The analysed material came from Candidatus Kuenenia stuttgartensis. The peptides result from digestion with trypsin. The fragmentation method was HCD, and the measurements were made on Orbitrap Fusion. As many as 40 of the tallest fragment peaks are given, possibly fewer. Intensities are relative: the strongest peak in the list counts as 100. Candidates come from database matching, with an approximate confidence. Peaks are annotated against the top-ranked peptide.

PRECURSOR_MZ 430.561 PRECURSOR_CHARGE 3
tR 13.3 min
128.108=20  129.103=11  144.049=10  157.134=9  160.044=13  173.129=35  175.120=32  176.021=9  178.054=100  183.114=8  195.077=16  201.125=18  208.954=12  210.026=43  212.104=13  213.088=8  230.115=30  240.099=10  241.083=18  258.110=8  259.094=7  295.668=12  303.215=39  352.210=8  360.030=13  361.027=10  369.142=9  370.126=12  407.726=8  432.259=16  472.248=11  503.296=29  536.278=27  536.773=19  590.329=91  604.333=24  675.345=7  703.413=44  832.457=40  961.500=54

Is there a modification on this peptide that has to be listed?
No, none to report.

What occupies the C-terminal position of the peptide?
Arginine [R].

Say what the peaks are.
590.329: y5
961.500: y8
703.413: y6
832.457: y7
303.215: y2
173.129: a2
175.120: y1
230.115: internal TQ
503.296: y4
536.278: y9-H2O^2+
536.773: y9-NH3^2+
201.125: b2
241.083: internal EE-H2O
432.259: y3
212.104: internal TQ-H2O
295.668: y5^2+
472.248: y8-H2O^2+
240.099: internal QE-H2O
352.210: y6^2+
258.110: internal QE
183.114: b2-H2O
407.726: y7-H2O^2+
259.094: internal EE

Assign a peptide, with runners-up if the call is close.
1) VTQEELSAEKR (confidence 99%)